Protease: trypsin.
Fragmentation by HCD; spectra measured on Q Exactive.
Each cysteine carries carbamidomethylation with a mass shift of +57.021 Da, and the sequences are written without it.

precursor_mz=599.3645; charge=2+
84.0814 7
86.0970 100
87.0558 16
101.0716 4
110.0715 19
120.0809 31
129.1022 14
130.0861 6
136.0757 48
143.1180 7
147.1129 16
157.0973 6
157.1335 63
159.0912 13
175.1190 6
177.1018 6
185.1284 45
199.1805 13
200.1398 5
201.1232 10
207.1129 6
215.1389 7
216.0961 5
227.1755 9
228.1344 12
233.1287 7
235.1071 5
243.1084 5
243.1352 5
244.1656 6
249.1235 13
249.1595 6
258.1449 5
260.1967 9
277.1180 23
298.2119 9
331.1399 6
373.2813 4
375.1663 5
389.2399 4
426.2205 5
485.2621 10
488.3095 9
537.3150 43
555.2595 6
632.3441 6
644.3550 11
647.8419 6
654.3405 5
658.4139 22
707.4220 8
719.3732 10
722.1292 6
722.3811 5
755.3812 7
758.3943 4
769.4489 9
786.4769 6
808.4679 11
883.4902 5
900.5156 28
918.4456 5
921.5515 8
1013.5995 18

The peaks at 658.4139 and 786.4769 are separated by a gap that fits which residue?
The residue mass of glutamine (Q) is 128.0586, which matches the gap of 128.0630.

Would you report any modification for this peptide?
No, there is none to report.

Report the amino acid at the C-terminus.
Lysine (K)

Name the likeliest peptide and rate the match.
1) AIINQGIDILK, probability 99%

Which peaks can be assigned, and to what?
86.0970 L/I immonium, 157.1335 a2+, 185.1284 b2+, 900.5156 y8+, 658.4139 y6+, 1013.5995 y9+, 147.1129 y1+, 87.0558 N immonium, 129.1022 y1-H2O+, 199.1805 internal II-CO, 228.1344 internal IN, 298.2119 b3+, 260.1967 y2+, 227.1755 internal II, 769.4489 y7-NH3+, 488.3095 y4+, 84.0814 K-NH3 immonium, 130.0861 y1-NH3+, 786.4769 y7+, 200.1398 internal IN-CO, 883.4902 y8-NH3+, 243.1084 internal NQ, 101.0716 Q immonium, 373.2813 y3+